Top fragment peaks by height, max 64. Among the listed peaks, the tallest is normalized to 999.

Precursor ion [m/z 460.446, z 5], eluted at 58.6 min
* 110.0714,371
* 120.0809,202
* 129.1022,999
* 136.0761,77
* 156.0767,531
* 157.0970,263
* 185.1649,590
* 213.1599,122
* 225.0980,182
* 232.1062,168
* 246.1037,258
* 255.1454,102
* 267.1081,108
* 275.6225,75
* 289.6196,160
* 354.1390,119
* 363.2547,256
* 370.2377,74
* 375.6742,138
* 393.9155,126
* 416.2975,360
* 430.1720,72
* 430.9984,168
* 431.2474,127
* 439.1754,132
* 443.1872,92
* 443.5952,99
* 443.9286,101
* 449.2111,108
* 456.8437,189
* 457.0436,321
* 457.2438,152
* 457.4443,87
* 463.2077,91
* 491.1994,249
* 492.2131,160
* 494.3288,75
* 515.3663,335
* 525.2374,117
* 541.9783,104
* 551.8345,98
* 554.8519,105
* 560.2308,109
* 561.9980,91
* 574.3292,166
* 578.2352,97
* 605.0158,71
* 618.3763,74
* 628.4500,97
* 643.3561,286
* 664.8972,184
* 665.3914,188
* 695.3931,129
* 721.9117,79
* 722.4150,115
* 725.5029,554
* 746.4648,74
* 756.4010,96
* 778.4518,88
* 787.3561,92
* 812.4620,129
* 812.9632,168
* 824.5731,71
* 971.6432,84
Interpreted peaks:
185.16 LV-CO internal
725.50 y6
110.07 Imm-H
416.30 y3
515.37 y4
457.04 p-NH3^5
246.10 b4++
363.25 y6++
491.20 b4
120.08 Imm-F
456.84 p-H2O^5
225.10 b2
812.96 y14++ isotope
574.33 y15+++
289.62 b5++
492.21 b13+++
457.24 p-NH3^5 isotope
439.18 b8++
812.46 y14++
393.92 y10+++
213.16 LV internal
354.14 b3
525.24 b14+++
267.11 HE internal
554.85 y9++
541.98 y14+++
628.45 y5
578.24 b5
787.36 b14++
463.21 a4
457.44 p-NH3^5 2nd isotope
971.64 y8
370.24 y9+++
430.17 b8-H2O++
824.57 y7
Interpretation: SHEHSPSDLEAHFVPLVKRL (very high, 99%)
Modifications: none | Theoretical neutral mass: 2297.1917 Da | Share of listed intensity explained: 57% | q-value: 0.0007 | Source protein: Serine/threonine-protein phosphatase 2A 65 kDa regulatory subunit A alpha isoform (PPP2R1A, P30153) | Species: Homo sapiens | Measured neutral mass: 2297.194 Da | Order taken from the database: S1-H2, S7-D8, L9-E10, K18-L20

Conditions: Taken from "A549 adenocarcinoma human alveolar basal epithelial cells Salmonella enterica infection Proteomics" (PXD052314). Species listed for the study: Escherichia coli and Homo sapiens. The sample: strain: A549; material: cells. Sample preparation did not include digestion with a protease. The fragmentation method was HCD, and the measurements were made on Orbitrap Exploris 480.